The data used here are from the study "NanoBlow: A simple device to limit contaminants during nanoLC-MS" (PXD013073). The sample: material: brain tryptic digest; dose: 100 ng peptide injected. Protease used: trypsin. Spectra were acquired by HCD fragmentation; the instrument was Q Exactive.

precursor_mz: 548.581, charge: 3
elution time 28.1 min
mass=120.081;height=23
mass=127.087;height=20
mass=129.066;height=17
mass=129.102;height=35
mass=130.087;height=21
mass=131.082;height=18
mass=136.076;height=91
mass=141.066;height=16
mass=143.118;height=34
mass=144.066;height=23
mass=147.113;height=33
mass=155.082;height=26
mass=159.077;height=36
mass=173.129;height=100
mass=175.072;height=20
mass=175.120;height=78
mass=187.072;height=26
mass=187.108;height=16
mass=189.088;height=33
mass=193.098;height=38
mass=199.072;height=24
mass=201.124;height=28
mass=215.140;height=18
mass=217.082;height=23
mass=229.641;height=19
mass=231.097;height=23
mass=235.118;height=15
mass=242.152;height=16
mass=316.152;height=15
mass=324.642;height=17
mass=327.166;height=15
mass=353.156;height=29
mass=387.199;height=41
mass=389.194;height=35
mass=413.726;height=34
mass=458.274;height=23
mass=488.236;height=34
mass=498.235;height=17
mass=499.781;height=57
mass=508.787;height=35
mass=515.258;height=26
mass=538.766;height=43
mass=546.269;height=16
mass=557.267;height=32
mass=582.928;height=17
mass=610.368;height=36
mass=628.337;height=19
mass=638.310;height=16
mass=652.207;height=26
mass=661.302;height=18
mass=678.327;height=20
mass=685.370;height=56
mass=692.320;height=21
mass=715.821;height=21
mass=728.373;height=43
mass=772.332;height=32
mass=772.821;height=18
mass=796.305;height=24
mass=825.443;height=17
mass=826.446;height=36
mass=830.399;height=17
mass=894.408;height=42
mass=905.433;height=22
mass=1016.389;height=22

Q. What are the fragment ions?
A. 175.12 y(1) +R; 387.20 y(3) +PD; 515.26 y(4) +Q; 628.34 y(5) +L; 685.37 y(6) +G; 905.43 y(8) +GY; 353.16 b(3) +HSQ; 796.31 b(7); 1016.39 b(9) +YG; 498.24 y(4)-NH3; 136.08 Imm-Y

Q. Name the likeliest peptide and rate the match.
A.
  HSQPEC[Carbamidomethyl]GYGLQPDR, probability 99%

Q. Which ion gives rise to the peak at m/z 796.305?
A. That's b(7) at m/z 796.305, in other words the first 7 residues (HSQPECG), charge 1+.